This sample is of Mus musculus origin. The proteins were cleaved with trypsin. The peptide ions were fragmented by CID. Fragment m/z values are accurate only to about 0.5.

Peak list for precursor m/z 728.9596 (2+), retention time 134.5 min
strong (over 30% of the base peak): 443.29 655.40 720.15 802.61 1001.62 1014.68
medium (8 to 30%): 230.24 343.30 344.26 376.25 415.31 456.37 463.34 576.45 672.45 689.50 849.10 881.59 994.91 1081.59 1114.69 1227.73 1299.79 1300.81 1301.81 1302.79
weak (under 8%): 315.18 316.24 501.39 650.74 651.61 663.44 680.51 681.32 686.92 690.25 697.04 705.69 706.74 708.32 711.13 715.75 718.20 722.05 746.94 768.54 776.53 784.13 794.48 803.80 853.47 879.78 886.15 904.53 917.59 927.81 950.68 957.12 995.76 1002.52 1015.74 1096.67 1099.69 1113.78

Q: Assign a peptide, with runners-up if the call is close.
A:
* (tmt)-NVPDIIISK(tmt) - 0.99

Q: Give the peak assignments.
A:
b1 344.26
y1 376.25
a2 415.31
b2 443.29
y2 463.34
y3 576.45
b4 655.40
y4-17 672.45
y4 689.50
precursor-18^2+ 720.15
b5 768.54
y5 802.61
y5 13C 803.80
b6 881.59
y6 917.59
y7 1014.68
y7 13C 1015.74
b8 1081.59
y8-17 1096.67
y8 1113.78